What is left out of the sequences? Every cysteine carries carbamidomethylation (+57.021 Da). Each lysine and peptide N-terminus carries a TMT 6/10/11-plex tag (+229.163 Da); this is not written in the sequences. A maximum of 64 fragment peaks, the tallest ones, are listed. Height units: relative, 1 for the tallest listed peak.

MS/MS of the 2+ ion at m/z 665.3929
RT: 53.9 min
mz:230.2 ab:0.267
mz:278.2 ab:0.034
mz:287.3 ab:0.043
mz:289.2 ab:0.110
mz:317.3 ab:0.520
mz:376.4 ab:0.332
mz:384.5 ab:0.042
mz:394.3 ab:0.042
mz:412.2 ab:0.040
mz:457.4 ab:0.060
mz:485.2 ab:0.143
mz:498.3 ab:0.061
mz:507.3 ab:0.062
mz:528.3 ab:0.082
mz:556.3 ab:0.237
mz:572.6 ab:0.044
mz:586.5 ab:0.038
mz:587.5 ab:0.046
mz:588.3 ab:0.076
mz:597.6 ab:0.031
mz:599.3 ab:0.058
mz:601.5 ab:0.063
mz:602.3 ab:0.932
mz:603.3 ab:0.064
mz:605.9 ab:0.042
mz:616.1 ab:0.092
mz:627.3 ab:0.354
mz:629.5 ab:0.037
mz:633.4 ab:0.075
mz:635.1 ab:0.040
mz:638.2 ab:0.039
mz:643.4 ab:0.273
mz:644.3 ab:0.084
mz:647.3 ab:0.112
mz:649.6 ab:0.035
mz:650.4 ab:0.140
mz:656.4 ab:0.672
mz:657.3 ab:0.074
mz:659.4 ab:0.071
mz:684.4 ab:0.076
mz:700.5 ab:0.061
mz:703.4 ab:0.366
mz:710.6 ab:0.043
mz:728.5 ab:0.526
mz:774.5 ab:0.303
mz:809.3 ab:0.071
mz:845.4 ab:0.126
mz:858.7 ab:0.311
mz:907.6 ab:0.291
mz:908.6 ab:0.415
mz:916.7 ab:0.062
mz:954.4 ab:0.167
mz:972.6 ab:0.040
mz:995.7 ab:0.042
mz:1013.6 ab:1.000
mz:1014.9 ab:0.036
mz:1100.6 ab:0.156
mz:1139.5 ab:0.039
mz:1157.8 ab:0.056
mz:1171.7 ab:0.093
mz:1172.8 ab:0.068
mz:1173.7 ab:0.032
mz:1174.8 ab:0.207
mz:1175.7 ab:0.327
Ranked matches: {"SPAAATPEK": "near certain, 99%"}
Formula: C53[13C]8H102N12[15N]2O18; Intensity explained: 60%; Bonds covered: 7 of 8; Protein match: Nucleolar GTP-binding protein 2 (PAPYR_4925, A0ABQ8UL22); Protein positions: 865-873; Stretches of unproven order: P7-E8
Marked peaks: [(376.4, "y1"), (602.3, "y3"), (703.4, "y4"), (774.5, "y5"), (845.4, "y6"), (916.7, "y7"), (1013.6, "y8"), (507.3, "y8 2+"), (317.3, "b1"), (485.2, "b3"), (556.3, "b4"), (627.3, "b5"), (728.5, "b6"), (954.4, "b8"), (289.2, "a1"), (457.4, "a3"), (528.3, "a4"), (599.3, "a5"), (700.5, "a6"), (656.4, "p-H2O 2+"), (603.3, "y3 isotope")]

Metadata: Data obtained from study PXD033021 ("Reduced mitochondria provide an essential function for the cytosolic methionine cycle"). The sample originates from Paratrimastix pyriformis. Experimental condition: material: cells; tmt channels: differential centrifugation subcellular fractions (LOPIT). Cleavage enzyme: trypsin. MS instrument: Orbitrap Fusion | fragmentation: CID. The fragment scans are low resolution (about ±0.5 m/z).